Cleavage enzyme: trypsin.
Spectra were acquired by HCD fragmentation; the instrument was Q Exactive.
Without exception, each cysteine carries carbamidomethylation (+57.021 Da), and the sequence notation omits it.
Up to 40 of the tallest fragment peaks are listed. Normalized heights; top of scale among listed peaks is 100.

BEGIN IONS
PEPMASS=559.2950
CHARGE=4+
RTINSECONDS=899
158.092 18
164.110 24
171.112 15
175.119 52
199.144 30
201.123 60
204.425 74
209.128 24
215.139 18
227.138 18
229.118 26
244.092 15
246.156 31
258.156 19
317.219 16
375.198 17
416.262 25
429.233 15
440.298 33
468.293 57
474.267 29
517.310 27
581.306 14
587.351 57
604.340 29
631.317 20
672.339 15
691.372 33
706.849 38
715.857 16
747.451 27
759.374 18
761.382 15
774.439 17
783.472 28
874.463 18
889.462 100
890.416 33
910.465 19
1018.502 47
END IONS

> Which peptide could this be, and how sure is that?
RTPLPSEEPHQASLSSTLQR 99%

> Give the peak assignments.
468.293: b4; 175.119: y1; 706.849: b13-18^2+; 440.298: a4; 691.372: y6; 604.340: y5; 517.310: y4; 416.262: y3; 258.156: b2; 910.465: b8; 158.092: y1-17; 874.463: y8-17; 715.857: b13^2+; 672.339: b12^2+

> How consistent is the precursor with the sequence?
The calculated m/z equals 559.2936; accordingly, the error equals +2.6 ppm.

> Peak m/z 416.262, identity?
m/z 416.262 is due to y3, that is, the last 3 residues (LQR), charge 1+.

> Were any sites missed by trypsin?
The count is 1, after R1.

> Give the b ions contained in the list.
b2, b4, b8, b12 and b13.